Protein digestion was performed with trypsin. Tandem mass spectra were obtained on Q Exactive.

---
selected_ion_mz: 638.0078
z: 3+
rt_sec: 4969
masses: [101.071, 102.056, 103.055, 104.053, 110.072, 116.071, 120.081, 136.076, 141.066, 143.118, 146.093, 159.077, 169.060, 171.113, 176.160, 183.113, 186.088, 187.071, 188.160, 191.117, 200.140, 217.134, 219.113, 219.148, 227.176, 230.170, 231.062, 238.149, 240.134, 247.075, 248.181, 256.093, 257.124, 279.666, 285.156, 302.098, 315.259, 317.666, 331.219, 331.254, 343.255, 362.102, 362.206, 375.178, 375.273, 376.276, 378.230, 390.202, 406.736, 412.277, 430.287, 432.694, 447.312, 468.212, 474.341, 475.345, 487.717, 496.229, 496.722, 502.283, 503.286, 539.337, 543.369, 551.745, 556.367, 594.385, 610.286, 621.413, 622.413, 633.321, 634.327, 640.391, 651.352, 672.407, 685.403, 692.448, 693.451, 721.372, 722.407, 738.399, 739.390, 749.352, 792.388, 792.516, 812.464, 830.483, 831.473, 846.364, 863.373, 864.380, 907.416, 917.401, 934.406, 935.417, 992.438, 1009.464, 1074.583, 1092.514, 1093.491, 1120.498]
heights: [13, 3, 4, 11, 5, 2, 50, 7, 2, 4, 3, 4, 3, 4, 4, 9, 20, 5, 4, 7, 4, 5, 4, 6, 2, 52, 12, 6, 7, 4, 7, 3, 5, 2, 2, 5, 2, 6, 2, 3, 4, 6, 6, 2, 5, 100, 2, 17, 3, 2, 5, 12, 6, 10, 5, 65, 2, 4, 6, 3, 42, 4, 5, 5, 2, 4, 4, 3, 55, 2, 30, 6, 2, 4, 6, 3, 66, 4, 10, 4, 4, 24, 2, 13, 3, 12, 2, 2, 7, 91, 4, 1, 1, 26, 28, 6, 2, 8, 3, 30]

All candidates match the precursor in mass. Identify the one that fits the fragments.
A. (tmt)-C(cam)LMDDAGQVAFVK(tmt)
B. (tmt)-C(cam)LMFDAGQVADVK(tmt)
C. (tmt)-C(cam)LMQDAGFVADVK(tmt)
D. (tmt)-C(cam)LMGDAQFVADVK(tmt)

(tmt)-C(cam)LMDDAGQVAFVK(tmt), listed as A. b and y ions with a match: 13 for A, 5 for B, 5 for C and 5 for D.

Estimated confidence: 99%
Interpreted peaks: 101.071: imm Q | 104.053: imm M | 120.081: imm F | 143.118: int. VA-CO | 159.077: int. DA-CO | 171.113: int. VA | 186.088: int. GQ | 187.071: int. DA | 191.117: int. AF-CO | 219.113: int. AF | 230.170: cleaved tag | 231.062: int. DD | 247.075: int. MD | 257.124: int. AGQ | 285.156: int. GQV | 302.098: int. DDA | 362.102: int. MDD | 362.206: a1+ | 376.276: y1+ | 390.202: b1+ | 475.345: y2+ | 503.286: b2+ | 622.413: y3+ | 634.327: b3+ | 693.451: y4+ | 749.352: b4+ | 792.516: y5+ | 846.364: b5-H2O+ | 864.380: b5+ | 917.401: b6-H2O+ | 935.417: b6+ | 992.438: b7+ | 1120.498: b8+